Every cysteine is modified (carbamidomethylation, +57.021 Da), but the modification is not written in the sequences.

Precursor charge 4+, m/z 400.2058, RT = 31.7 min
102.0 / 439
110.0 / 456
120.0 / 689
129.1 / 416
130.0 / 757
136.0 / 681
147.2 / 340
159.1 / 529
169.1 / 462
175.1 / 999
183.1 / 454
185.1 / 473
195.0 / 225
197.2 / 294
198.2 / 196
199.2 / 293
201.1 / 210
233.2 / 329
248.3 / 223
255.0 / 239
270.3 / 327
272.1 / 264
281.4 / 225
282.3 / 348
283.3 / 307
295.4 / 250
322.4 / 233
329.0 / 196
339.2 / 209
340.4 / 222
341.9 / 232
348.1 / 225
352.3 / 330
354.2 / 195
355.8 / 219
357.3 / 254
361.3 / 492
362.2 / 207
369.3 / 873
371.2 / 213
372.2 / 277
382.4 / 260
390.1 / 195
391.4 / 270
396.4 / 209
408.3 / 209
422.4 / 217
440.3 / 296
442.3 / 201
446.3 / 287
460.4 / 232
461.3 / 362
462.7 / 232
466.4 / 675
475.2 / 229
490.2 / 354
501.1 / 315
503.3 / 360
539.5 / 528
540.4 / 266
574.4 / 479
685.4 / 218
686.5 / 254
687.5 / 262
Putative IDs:
- WHHLFAENPPPPR: 0.99
Modifications: none
Chemical formula: C76H104N22O17
Theoretical neutral mass: 1596.7950 Da
Precursor error: -0.6 ppm
Share of listed intensity explained: 28%
Backbone bonds with an ion: 7 of 12
From protein: Serine/threonine-protein phosphatase (TGME49_290170, S8GHS2)
Location: 93-105
Organism: Toxoplasma gondii
Precursor neutral mass: 1596.794 Da
Stretches of unproven order: W1-L4, A6-E7, N8-P9
Fragment matches: 175.1: y1 | 369.3: y3 | 120.0: immonium F | 466.4: y4 | 159.1: immonium W | 361.3: b5²⁺ | 574.4: b4 | 110.0: immonium H | 461.3: b3 or b7²⁺ | 272.1: y2 | 339.2: y6²⁺

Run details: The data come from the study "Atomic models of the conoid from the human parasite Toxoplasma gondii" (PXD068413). Sample: Toxoplasma gondii. Digestion: trypsin. The mass spectrometer used for acquisition was Orbitrap Eclipse. Expect fragment mass errors of up to 0.5 m/z.